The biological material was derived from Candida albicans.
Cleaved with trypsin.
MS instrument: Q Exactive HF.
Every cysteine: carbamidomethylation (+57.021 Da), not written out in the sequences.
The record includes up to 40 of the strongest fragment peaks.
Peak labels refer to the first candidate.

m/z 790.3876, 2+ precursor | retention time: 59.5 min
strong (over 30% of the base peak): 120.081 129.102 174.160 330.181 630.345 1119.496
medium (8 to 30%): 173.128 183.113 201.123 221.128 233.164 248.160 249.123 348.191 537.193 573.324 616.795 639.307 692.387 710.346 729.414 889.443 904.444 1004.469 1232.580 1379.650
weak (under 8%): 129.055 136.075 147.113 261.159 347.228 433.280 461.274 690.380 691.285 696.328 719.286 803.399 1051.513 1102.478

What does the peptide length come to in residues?
Residues: 14.

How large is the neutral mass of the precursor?
A neutral mass of 1578.761 Da follows from (m/z − 1.00728) × 2.

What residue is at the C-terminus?
Lysine, i.e. K.

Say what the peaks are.
imm(F) (120.081), y(1)-H2O (129.102), y(1) (147.113), a(2) (173.128), b(2)-H2O (183.113), b(2) (201.123), internal TF-CO (221.128), internal FL-CO (233.164), y(2) (248.160), internal TF (249.123), internal FL (261.159), b(3)-H2O (330.181), y(3) (347.228), b(3) (348.191), a(4) (433.280), b(4) (461.274), y(5) (573.324), y(11)++ (616.795), y(6) (630.345), y(7) (729.414), y(8) (889.443), y(9) (1004.469), y(10)-NH3 (1102.478), y(10) (1119.496), y(11) (1232.580), y(12) (1379.650)

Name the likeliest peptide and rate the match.
VTFLN[Deamidated]DCVGPEVTK (99%)

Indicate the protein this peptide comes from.
Phosphoglycerate kinase (PGK1, P46273), residues 92 to 105.